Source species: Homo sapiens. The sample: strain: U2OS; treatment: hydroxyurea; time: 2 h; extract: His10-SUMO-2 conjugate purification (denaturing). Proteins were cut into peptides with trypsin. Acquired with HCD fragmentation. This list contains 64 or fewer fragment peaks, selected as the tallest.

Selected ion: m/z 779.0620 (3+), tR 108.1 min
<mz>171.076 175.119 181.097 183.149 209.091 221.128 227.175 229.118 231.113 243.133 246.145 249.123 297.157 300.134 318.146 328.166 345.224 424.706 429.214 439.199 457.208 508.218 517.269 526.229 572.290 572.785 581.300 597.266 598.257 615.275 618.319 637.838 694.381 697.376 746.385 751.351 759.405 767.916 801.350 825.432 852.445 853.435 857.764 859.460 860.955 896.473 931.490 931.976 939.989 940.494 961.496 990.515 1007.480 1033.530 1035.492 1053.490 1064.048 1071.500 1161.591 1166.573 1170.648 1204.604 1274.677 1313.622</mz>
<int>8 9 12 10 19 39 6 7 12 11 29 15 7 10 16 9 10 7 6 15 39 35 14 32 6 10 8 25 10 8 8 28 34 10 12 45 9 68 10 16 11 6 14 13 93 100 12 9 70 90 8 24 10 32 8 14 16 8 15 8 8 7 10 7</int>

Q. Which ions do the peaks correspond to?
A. 175.119 y1+, 345.224 y3+, 697.376 y6+, 825.432 y7+, 896.473 y8+, 1033.530 y9+, 517.269 y9++, 1161.591 y10+, 581.300 y10++, 1274.677 y11+, 637.838 y11++, 694.381 y12++, 767.916 y13++, 860.955 y14++, 939.989 y16++, 990.515 y17++, 1064.048 y18++, 209.091 b2+, 457.208 b4+, 615.275 b6+, 801.350 b7+, 572.290 y10-H2O++, 572.785 y10-NH3++, 759.405 y13-NH3++, 852.445 y14-NH3++, 439.199 b4-H2O+, 526.229 b5-H2O+, 597.266 b6-H2O+, 598.257 b6-NH3+, 181.097 a2+, 328.166 a3+, 429.214 a4+, 221.128 int(FT-CO), 227.175 int(LL), 231.113 int(FT-H2O), 249.123 int(FT), 940.494 y16++ 13C

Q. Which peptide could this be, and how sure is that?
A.
#1 [Gln->pyro-Glu]-QPFTSAWFLLQHAQNTHGLR | confident, 99%

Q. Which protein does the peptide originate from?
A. BCL11 transcription factor A (BCL11A, Q9H165), residues 177 to 196.